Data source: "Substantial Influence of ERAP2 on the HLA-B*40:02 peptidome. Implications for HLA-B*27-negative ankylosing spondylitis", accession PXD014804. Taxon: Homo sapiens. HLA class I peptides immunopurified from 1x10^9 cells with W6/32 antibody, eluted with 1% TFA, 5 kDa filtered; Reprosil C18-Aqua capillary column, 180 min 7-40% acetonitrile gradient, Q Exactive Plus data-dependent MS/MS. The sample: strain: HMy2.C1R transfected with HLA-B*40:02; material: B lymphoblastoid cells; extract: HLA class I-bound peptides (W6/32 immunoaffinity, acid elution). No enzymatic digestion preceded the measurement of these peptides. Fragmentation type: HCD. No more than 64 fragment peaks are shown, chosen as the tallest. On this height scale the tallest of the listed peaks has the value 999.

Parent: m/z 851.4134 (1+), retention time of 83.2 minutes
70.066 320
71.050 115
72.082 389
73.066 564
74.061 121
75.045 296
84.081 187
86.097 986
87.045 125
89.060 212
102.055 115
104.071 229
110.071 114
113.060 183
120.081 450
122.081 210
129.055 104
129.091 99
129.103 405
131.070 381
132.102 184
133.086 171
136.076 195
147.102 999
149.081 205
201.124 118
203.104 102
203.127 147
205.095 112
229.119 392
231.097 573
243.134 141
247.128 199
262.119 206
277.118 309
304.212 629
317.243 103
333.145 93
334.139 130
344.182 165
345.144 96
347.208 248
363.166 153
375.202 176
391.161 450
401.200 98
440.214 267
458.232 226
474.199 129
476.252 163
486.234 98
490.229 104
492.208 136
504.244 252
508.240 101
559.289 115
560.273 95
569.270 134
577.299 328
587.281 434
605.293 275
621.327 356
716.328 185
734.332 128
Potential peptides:
* TELGGFEV: 99%
Modified residues: none
Elemental formula: C38H58N8O14
Calculated monoisotopic mass: 850.4072 Da
Explained intensity: 45%
Cleavages seen: 6 of 7
Taxon: Homo sapiens
Residues whose order the peaks leave open: T1-E2
Explained peaks:
  247.13 y2
  508.24 y5
  621.33 y6
  231.10 b2
  344.18 b3
  401.20 b4
  458.23 b5
  605.29 b6
  734.33 b7
  229.12 y2-H2O
  490.23 y5-H2O
  440.21 b5-H2O
  587.28 b6-H2O
  716.33 b7-H2O
  74.06 a1
  203.10 a2
  577.30 a6
  262.12 int GGF
  334.14 int GFE
  375.20 int LGGF
  391.16 int GGFE
  72.08 V immonium
  86.10 L/I immonium
  102.06 E immonium
  120.08 F immonium